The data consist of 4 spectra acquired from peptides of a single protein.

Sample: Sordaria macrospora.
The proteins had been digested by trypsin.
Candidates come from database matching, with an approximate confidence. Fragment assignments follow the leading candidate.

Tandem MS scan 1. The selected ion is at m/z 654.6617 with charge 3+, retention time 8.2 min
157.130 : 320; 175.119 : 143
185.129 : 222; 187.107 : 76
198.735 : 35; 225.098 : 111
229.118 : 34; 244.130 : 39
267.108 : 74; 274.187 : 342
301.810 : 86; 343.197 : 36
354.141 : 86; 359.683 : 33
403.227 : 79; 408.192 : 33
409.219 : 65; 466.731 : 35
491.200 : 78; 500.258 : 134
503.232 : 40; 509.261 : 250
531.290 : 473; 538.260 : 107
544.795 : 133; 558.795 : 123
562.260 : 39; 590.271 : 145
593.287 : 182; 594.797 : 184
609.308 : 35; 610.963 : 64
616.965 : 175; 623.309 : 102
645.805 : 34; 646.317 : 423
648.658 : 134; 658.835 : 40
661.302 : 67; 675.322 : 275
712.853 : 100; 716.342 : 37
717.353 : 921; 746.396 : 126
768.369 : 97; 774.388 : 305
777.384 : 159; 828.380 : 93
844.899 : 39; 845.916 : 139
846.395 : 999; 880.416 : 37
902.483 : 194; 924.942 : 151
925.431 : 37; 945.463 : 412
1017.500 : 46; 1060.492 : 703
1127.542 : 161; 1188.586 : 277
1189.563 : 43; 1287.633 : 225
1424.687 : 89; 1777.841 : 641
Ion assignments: y1 +R (175.119), y2 +V (274.187), y3 +E (403.227), y4 +Q (531.290), y5 +D (646.317), y6 +A (717.353), y7 +E (846.395), y8 +V (945.463), y9 +D (1060.492), y10 +K (1188.586), y10 2+ (594.797), y12 2+ +HV (712.853), y13 2+ +E (777.384), y14 2+ +H (845.916), y15 +S (1777.841), y15 3+ (593.287), y16 2+ +A (924.942), y16 3+ (616.965), b2 +LA (185.129), b4 +SH (409.219), b5 +E (538.260), b6 +H (675.322), b7 +V (774.388), b8 +K (902.483), b9 +D (1017.500), b9 2+ (509.261), b10 2+ +V (558.795), b11 2+ +E (623.309), b12 2+ +A (658.835), b13 2+ +D (716.342), b15 2+ +QE (844.899), y7-H2O (828.380), y13-H2O 2+ (768.369), y15-H2O 2+ (880.416), b9-H2O 2+ (500.258), a2 (157.130), a7 (746.396), p-H2O 3+ (648.658), internal SH (225.098), internal VE (229.118), internal KD (244.130), internal HE (267.108), internal VKD (343.197), internal SHE (354.141), internal SHEH (491.200), internal HEHV (503.232)
Peptide matches:
#1 LASHEHVKDVEADQEVR | 0.99

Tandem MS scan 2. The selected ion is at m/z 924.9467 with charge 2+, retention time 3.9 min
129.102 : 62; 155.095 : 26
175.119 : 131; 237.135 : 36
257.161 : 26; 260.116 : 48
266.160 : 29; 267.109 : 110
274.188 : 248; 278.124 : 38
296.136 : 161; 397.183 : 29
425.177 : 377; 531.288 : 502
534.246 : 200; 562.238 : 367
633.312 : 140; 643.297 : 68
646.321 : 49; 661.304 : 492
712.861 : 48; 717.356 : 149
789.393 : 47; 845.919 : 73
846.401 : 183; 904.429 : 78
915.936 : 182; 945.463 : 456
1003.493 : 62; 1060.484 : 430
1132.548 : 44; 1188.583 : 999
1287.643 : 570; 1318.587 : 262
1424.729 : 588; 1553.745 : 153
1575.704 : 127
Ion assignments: y1 +R (175.119), y2 +V (274.188), y4 +QE (531.288), y5 +D (646.321), y6 +A (717.356), y7 +E (846.401), y8 +V (945.463), y9 +D (1060.484), y10 +K (1188.583), y11 +V (1287.643), y12 +H (1424.729), y12 2+ (712.861), y13 +E (1553.745), y14 2+ +H (845.919), b3 +ASH (296.136), b4 +E (425.177), b5 +H (562.238), b6 +V (661.304), b7 +K (789.393), b8 +D (904.429), b9 +V (1003.493), b10 +E (1132.548), b12 +AD (1318.587), b14 +QE (1575.704), y2-NH3 (257.161), b3-H2O (278.124), b6-H2O (643.297), a4 (397.183), a5 (534.246), a6 (633.312), p-H2O 2+ (915.936), internal HV (237.135), internal HE (267.109)
Peptide matches:
#1 ASHEHVKDVEADQEVR | 0.99

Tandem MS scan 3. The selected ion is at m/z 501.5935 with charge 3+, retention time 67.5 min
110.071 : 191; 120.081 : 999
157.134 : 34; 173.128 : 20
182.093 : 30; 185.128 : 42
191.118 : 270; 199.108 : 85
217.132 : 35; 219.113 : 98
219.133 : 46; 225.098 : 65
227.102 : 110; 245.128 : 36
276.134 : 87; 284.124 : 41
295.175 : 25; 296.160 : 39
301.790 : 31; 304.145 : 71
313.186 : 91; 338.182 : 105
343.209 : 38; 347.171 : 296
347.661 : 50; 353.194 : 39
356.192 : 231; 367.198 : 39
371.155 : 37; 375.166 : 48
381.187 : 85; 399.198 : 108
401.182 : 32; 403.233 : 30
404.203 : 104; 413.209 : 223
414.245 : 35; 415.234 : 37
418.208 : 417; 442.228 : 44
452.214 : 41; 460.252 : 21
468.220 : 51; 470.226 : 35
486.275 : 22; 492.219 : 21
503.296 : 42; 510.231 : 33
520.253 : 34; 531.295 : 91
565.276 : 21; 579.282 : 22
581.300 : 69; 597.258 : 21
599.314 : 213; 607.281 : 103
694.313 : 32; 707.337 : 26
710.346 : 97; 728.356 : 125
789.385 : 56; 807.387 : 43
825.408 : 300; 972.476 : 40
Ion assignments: y2 +SL (219.133), y3 +H (356.192), y6 +GSV (599.314), y7 +E (728.356), y8 +P (825.408), y8 2+ (413.209), y9 +F (972.476), b2 +AF (219.113), b3 +Q (347.171), b4 +A (418.208), b5 +I (531.295), y3-H2O (338.182), y6-H2O (581.300), y7-H2O (710.346), y8-H2O 2+ (404.203), b4-NH3 (401.182), a2 (191.118), a5 (503.296), internal AI-CO (157.134), internal AI (185.128), internal PE-CO (199.108), internal FP-CO (217.132), internal HS (225.098), internal PE (227.102), internal FP (245.128), internal FQ (276.134), internal PEG (284.124), internal QAI (313.186), internal PEGS (371.155), internal GSVH (381.187), internal FQAI (460.252), internal PEGSV (470.226), internal PEGSVH (607.281), imm(H) (110.071), imm(F) (120.081)
Peptide matches:
#1 AFQAIFPEGSVHSL | 0.99

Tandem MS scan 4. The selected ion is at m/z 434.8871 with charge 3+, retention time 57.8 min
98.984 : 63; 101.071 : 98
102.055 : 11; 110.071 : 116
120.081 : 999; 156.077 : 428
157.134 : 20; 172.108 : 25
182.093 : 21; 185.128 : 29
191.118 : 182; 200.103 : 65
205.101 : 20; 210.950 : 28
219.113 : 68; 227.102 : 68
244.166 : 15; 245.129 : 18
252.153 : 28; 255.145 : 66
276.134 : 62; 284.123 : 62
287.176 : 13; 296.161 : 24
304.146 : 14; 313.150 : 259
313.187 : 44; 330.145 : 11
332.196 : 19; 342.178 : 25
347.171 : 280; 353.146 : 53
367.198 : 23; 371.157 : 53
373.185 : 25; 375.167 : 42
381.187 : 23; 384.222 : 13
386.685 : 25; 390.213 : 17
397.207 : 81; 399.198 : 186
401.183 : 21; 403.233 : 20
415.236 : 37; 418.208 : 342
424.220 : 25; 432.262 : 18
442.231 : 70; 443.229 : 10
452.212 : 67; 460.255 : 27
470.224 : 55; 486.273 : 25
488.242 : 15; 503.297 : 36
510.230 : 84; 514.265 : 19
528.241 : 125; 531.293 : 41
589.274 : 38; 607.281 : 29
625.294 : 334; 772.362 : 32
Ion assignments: y1 +H (156.077), y2 +V (255.145), y3 +S (342.178), y4 +G (399.198), y4 2+ (200.103), y5 +E (528.241), y6 +P (625.294), y6 2+ (313.150), y7 +F (772.362), y7 2+ (386.685), y8 2+ +I (443.229), b2 +AF (219.113), b3 +Q (347.171), b4 +A (418.208), b5 +I (531.293), y4-H2O (381.187), y5-H2O (510.230), y6-H2O (607.281), y6-H2O 2+ (304.146), b3-NH3 (330.145), b4-NH3 (401.183), b5-NH3 (514.265), a2 (191.118), a4 (390.213), a5 (503.297), internal AI-CO (157.134), internal AI (185.128), internal PE (227.102), internal FP (245.129), internal FQ (276.134), internal PEG (284.123), internal QAI (313.187), internal AIF (332.196), internal PEGS (371.157), internal FQAI (460.255), internal PEGSV (470.224), imm(Q) (101.071), imm(E) (102.055), imm(H) (110.071), imm(F) (120.081)
Peptide matches:
#1 AFQAIFPEGSVH | 0.99

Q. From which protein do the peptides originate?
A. Protein-serine/threonine kinase (SMACR_01802, A0A8S9A082).

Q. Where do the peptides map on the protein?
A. AFQAIFPEGSVH (40-51), AFQAIFPEGSVHSL (40-53), LASHEHVKDVEADQEVR (53-69), ASHEHVKDVEADQEVR (54-69).

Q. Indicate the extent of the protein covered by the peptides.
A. The peptides cover 30 of the 574 residues, i.e. 5%.